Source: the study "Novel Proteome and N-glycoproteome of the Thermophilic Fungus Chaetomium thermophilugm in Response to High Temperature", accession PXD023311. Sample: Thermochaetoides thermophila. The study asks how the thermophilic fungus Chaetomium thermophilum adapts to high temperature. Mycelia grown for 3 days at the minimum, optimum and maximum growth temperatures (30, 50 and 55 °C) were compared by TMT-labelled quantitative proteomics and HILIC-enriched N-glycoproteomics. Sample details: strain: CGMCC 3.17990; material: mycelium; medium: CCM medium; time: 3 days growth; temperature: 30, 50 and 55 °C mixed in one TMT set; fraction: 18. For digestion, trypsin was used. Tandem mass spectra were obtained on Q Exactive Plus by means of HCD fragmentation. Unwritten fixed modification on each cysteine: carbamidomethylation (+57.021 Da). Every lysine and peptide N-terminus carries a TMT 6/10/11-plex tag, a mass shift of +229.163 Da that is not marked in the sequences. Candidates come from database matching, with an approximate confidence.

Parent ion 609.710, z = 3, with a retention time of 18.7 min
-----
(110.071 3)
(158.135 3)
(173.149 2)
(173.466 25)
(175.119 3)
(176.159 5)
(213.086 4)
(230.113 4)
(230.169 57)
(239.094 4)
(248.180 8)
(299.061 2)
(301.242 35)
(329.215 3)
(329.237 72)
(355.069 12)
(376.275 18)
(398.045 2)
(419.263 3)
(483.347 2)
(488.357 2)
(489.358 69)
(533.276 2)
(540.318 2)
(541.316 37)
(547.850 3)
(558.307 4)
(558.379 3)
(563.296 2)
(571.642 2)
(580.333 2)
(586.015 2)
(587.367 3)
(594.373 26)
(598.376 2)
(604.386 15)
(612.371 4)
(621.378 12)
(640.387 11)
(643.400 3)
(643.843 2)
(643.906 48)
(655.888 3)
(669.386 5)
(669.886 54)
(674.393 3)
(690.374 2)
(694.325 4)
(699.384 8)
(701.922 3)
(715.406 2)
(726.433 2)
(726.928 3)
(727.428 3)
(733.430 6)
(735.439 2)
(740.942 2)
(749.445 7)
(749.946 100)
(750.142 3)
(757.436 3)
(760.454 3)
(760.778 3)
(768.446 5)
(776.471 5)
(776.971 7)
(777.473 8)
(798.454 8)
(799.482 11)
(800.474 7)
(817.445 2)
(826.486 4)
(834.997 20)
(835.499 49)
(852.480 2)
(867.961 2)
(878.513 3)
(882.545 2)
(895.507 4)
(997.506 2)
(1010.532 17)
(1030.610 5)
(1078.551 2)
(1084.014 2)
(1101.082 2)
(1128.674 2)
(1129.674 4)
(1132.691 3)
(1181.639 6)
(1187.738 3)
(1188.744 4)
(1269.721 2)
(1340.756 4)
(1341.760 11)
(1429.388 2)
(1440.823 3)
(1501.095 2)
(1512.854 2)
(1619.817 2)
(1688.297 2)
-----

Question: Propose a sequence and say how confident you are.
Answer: VPDVPKEN(+0.98)LK
Match confidence: near certain, 99%

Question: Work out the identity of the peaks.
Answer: 749.95: y9^2; 329.24: b1; 489.36: y2; 230.17: intact tag; 669.89: b8^2; 643.91: y7^2; 541.32: b3; 301.24: a1; 594.37: y6^2; 376.28: y1; 604.39: y3; 640.39: b4; 699.38: PKEN(+0.98) internal; 733.43: y4; 213.09: PD internal; 612.37: b7^2; 895.51: PDVPKE internal; 1188.74: y6 iso1; 1187.74: y6; 547.85: b6^2; 726.93: b9^2 iso1; 727.43: b9^2 iso2; 740.94: y9-18^2; 726.43: b9^2

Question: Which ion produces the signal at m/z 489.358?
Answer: The peak at m/z 489.358 is y2: the last 2 residues (LK), charge 1+.